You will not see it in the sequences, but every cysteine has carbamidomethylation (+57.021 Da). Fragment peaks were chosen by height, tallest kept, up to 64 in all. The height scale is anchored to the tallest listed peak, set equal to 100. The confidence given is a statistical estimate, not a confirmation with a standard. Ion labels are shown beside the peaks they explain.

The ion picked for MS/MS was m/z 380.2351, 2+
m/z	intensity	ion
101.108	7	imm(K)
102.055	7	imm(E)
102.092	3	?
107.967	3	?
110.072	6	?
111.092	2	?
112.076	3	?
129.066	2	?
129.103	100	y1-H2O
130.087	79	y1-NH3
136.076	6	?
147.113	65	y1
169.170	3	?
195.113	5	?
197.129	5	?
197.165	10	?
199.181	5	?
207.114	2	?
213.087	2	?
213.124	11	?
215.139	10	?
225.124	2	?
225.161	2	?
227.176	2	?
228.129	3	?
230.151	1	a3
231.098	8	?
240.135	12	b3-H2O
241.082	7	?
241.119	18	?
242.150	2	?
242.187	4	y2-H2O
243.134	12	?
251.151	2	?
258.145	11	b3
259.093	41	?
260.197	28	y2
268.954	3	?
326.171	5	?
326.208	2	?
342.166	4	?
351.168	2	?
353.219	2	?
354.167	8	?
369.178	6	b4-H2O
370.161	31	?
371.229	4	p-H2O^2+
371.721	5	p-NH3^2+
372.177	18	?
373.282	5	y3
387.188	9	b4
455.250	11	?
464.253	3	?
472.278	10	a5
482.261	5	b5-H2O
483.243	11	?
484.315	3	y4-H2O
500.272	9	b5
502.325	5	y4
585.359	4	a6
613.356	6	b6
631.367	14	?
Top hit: GSIEILK (prob. 35%) or SGLELLK (prob. 25%) or something unlisted (prob. 40%)
The fragments do not clearly separate these candidates.
Precursor neutral mass: 758.456 Da

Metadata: Protein digestion was performed with trypsin. These spectra were measured on Q Exactive.